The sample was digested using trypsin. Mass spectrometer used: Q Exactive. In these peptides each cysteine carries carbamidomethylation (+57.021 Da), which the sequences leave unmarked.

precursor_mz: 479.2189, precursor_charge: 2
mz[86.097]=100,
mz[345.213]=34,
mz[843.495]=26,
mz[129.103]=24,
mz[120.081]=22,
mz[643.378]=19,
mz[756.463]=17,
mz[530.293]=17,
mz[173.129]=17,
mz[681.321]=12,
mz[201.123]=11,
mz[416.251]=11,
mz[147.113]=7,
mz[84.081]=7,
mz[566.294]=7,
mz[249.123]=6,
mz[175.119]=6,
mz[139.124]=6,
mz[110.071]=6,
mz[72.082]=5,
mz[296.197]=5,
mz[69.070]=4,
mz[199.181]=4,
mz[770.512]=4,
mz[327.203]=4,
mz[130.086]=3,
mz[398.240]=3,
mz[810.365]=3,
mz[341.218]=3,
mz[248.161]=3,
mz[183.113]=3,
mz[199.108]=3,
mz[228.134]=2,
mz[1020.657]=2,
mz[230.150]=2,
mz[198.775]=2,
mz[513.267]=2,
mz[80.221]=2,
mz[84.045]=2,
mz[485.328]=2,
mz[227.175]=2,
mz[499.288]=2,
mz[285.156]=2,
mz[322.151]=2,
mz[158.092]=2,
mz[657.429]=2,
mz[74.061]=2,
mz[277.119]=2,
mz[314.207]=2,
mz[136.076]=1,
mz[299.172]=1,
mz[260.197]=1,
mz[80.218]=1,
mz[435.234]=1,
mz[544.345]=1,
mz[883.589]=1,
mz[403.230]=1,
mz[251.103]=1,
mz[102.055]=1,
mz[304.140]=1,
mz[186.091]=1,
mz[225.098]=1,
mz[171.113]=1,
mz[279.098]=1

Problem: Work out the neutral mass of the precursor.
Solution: Neutral mass: 956.423 Da; formula: (m/z − 1.00728) × 2.

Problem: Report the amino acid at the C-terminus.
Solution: Arginine, symbol R.

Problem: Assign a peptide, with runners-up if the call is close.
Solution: FEDYIDR 0.99

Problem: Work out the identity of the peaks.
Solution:
86.097	Imm-L/I
120.081	Imm-F
681.321	y5
566.294	y4
249.123	a2
175.119	y1
810.365	y6
84.045	Imm-E-H2O
158.092	y1-NH3
277.119	b2
136.076	Imm-Y
403.230	y3
102.055	Imm-E
Further peaks fit a co-eluting peptide: ISLINAPTK, 2+, precursor 478.79. Ions: y1 147.113, b2 201.123, y2 248.161, b3 314.207, y3 345.213, y4 416.251, y5 530.293, y6 643.378, y7 756.463, y8 843.495